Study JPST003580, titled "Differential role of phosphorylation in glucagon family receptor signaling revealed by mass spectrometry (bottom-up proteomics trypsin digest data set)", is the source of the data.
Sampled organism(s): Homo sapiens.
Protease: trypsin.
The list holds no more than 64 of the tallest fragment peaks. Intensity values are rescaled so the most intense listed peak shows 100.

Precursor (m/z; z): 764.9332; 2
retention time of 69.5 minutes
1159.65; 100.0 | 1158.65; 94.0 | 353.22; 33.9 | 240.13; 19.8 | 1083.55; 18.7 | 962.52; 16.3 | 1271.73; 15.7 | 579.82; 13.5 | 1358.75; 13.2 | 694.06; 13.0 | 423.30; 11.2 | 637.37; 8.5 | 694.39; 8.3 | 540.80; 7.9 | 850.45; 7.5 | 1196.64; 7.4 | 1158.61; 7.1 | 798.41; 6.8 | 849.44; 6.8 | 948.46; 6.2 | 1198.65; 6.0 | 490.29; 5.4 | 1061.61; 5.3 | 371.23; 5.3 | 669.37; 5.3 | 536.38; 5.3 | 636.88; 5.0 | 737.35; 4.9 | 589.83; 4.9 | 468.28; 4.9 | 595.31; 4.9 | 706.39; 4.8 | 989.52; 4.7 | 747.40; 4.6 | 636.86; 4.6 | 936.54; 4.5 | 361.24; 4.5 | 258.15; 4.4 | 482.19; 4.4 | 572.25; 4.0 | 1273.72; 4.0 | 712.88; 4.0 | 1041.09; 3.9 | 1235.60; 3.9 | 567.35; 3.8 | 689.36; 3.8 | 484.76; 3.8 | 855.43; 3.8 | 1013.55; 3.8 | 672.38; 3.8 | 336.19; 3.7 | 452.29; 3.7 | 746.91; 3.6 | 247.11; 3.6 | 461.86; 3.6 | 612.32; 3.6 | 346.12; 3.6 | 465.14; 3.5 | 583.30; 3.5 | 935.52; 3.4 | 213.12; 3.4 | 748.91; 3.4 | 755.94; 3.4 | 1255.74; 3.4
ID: (cam)-ISLPVILMDETLK
Posterior probability: 85%
Mods: carbamidomethylation on the N-terminus; Mass error: -4.2 ppm; Share of listed intensity explained: 62%; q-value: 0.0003; From protein: Sarcoplasmic/endoplasmic reticulum calcium ATPase 2 (ATP2A2, P16615); Protein positions: 972-984; Order not fixed by the main ion series: L7-D9, T11-K13
Peak identities:
mz,ion
240.13,b2-H2O
258.15,b2
346.12,int(DET)
353.22,b3-H2O
361.24,y3
371.23,b3
423.30,int(LPVI)
468.28,b4
490.29,y4
567.35,b5
579.82,y10(2+)
669.37,int(PVILMD)
755.94,prec-H2O(2+)
849.44,y7
962.52,y8
1061.61,y9
1158.65,y10
1159.65,y10 iso1
1271.73,y11
1358.75,y12